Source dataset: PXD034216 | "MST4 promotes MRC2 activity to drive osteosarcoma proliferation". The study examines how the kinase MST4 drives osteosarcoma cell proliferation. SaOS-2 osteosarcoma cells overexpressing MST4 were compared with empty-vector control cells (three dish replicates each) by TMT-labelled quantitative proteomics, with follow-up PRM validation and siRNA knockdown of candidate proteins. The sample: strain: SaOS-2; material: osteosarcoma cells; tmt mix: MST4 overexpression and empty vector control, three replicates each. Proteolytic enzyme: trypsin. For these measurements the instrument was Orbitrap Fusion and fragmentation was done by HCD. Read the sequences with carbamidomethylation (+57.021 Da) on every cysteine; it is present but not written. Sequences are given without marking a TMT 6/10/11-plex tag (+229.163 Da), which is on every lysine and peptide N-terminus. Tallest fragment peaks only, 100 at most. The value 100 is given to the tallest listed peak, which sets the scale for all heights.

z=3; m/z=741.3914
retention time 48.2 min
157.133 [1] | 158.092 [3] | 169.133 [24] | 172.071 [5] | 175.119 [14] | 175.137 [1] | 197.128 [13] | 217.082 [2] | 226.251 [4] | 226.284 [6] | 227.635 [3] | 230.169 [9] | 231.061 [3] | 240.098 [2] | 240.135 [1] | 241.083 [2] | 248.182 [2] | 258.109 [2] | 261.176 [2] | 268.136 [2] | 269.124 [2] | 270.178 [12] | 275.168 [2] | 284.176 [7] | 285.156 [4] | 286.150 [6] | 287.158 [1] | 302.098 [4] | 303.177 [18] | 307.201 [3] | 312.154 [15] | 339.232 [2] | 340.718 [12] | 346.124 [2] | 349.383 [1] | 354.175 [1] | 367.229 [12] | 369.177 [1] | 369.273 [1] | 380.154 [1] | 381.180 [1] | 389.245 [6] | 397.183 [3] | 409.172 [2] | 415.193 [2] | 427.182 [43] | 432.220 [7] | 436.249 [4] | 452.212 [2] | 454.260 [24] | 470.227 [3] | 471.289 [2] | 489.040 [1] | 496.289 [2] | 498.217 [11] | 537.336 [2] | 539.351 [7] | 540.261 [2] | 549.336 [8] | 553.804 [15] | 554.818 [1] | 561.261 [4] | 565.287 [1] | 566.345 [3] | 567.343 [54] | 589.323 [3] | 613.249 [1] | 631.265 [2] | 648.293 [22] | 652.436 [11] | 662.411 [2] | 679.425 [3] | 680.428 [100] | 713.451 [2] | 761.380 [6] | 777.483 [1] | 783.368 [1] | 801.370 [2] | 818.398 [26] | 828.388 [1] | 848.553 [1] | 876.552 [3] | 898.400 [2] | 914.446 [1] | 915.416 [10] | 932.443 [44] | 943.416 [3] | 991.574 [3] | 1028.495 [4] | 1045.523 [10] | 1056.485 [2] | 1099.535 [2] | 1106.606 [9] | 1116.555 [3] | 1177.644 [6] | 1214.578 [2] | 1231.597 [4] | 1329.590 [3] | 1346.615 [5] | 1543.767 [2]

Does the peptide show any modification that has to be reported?
No, none to report.

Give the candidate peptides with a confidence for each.
#1 HSLLPVDDAINGLSEEQR, probability 99%

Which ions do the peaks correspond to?
- 175.12: y1
- 303.18: y2
- 432.22: y3
- 561.26: y4
- 648.29: y5
- 761.38: y6
- 818.40: y7
- 932.44: y8
- 1045.52: y9
- 1116.56: y10
- 1231.60: y11
- 1346.62: y12
- 367.23: b1
- 454.26: b2
- 227.64: b2^2
- 567.34: b3
- 284.18: b3^2
- 680.43: b4
- 340.72: b4^2
- 777.48: b5
- 389.25: b5^2
- 876.55: b6
- 991.57: b7
- 496.29: b7^2
- 1106.61: b8
- 553.80: b8^2
- 1177.64: b9
- 589.32: b9^2
- 158.09: y1-NH3
- 286.15: y2-NH3
- 415.19: y3-NH3
- 631.27: y5-NH3
- 801.37: y7-NH3
- 915.42: y8-NH3
- 1028.50: y9-NH3
- 1099.54: y10-NH3
- 1329.59: y12-NH3
- 436.25: b2-H2O
- 549.34: b3-H2O
- 275.17: b3-H2O^2
- 662.41: b4-H2O
- 339.23: a1
- 539.35: a3
- 652.44: a4
- 848.55: a6
- 169.13: internal PV-CO
- 172.07: internal NG
- 197.13: internal PV
- 217.08: internal SE
- 231.06: internal DD
- 240.10: internal EQ-H2O
- 258.11: internal EQ
- 285.16: internal ING
- 302.10: internal DDA
- 312.15: internal PVD
- 346.12: internal SEE
- 427.18: internal PVDD
- 498.22: internal PVDDA
- 230.17: tag ion

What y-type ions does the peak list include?
y1, y2, y3, y4, y5, y6, y7, y8, y9, y10, y11 and y12.

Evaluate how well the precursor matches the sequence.
The theoretical value, m/z 741.3920, yields a relative error of -0.8 ppm.

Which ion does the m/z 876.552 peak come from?
Identity of m/z 876.552: b6 - the first 6 residues (HSLLPV), charge 1+.